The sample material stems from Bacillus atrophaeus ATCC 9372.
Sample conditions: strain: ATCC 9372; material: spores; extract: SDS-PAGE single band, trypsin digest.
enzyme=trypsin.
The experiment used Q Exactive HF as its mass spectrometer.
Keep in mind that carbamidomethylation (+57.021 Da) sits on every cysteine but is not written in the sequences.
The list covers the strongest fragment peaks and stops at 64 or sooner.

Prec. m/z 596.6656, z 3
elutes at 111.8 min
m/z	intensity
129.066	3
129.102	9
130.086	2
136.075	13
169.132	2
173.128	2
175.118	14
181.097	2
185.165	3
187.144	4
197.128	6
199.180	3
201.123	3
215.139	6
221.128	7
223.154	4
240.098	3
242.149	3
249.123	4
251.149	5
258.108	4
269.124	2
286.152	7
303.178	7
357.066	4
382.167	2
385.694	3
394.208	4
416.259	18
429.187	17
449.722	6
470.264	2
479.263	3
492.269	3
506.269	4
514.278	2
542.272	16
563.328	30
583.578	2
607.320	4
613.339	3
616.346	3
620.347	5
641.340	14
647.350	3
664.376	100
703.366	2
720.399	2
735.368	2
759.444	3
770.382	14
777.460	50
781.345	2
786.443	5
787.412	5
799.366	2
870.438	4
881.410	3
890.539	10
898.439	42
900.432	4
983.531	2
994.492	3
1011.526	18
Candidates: {"YQHIVEQIITFIQR": 0.99}
Modified residues: none
Formula: C83H130N22O22
Theoretical neutral mass: 1786.9730 Da
Mass error: +1.1 ppm
Share of listed intensity explained: 83%
Bonds covered: 11 of 13
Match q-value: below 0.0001
Order not shown by the fragments: Y1-H3
Peak labels: 136.075 = immonium Y, 175.118 = y1, 187.144 = IT-CO internal, 197.128 = IT-H2O internal, 215.139 = IT internal, 221.128 = TF-CO internal, 223.154 = HI-CO internal, 240.098 = EQ-H2O internal, 242.149 = QI internal, 249.123 = TF internal, 251.149 = HI internal, 258.108 = EQ internal, 286.152 = y2-NH3, 303.178 = y2, 385.694 = b6++, 416.259 = y3, 429.187 = b3, 449.722 = b7++, 479.263 = HIVE internal, 506.269 = b8++, 514.278 = a4, 542.272 = b4, 563.328 = y4, 641.340 = b5, 647.350 = y5-NH3, 664.376 = y5, 759.444 = y6-H2O, 770.382 = b6, 777.460 = y6, 881.410 = b7-NH3, 890.539 = y7, 898.439 = b7, 983.531 = a8, 994.492 = b8-NH3, 1011.526 = b8